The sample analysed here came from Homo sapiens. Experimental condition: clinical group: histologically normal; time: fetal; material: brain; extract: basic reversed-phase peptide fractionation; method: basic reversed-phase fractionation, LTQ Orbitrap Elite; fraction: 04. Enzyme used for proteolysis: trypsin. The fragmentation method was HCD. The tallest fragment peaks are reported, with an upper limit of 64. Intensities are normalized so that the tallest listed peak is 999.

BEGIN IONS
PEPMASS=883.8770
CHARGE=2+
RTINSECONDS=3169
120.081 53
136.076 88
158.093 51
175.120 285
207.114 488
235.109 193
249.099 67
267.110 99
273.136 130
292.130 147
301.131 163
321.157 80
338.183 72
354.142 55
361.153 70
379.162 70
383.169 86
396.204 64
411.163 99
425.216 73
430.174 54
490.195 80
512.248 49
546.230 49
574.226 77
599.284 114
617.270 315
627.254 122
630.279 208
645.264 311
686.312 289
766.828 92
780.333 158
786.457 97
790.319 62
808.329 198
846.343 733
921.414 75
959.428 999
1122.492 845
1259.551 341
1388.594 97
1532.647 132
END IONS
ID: SFGSEHYLC[Carbamidomethyl]SSSSYR (firm)
Formula: C75H107N21O27S; Precursor mass error: +1.6 ppm; Explained intensity: 95%; Taxon: Homo sapiens; Neutral mass: 1765.739 Da
Peak labels: 120.081 is imm. F; 136.076 is imm. Y; 158.093 is y1-NH3+; 175.120 is y1+; 207.114 is a2+; 235.109 is b2+; 249.099 is internal-EH-H2O; 267.110 is internal-EH; 273.136 is internal-HY-CO; 292.130 is b3+; 301.131 is internal-HY; 321.157 is y2-NH3+; 338.183 is y2+; 354.142 is internal-SEH; 361.153 is b4-H2O+; 379.162 is b4+; 411.163 is internal-GSEH; 425.216 is y3+; 430.174 is internal-EHY; 490.195 is b5-H2O+; 512.248 is y4+; 599.284 is y5+; 617.270 is a6+; 627.254 is b6-H2O+; 630.279 is y10++; 645.264 is b6+; 686.312 is y6+; 766.828 is y13++; 780.333 is a7+; 790.319 is b7-H2O+; 808.329 is b7+; 846.343 is y7+; 921.414 is b8+; 959.428 is y8+; 1122.492 is y9+; 1259.551 is y10+; 1388.594 is y11+; 1532.647 is y13+